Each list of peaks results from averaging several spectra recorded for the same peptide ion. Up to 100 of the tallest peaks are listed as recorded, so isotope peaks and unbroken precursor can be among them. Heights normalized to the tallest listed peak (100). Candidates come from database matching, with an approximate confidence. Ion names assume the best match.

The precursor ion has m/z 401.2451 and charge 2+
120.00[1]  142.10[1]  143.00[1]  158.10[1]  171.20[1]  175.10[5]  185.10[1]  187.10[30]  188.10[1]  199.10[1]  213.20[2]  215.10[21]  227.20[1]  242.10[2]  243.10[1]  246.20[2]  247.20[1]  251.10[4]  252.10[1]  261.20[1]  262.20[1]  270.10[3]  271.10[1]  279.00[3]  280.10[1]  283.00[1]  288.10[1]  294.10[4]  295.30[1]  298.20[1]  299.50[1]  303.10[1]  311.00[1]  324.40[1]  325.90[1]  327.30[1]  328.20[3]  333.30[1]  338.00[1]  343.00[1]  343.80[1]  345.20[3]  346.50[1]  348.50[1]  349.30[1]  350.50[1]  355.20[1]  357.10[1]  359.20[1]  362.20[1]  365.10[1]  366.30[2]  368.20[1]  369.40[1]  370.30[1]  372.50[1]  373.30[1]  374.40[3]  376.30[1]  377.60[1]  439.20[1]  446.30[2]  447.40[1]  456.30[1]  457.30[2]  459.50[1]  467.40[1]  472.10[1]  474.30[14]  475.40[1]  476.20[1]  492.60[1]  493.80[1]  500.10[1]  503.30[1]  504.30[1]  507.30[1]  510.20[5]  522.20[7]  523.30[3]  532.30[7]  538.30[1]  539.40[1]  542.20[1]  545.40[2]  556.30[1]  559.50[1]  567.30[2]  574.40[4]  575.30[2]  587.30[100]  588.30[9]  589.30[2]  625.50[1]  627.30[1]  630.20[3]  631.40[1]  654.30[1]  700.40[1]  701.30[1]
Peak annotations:
* 175.10 = y(1)
* 187.10 = a(2)
* 215.10 = b(2)
* 294.10 = y(5)^2
* 345.20 = y(3)
* 474.30 = y(4)
* 475.40 = y(4) 13C
* 587.30 = y(5)
* 588.30 = y(5) 13C
Proposed peptide: TIIEVAR 98%
Explained intensity: 61%
Protein: Putative aminopeptidase C13A11.05 (SPAC13A11.05, Q09735)
Protein positions: 505-511
Organism: Schizosaccharomyces pombe
Order taken from the database: T1-I2, V5-A6

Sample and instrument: The biological material was derived from Schizosaccharomyces pombe. The technique used to fragment the peptides was CID. Fragments were measured at unit resolution, so match them within 0.5 m/z.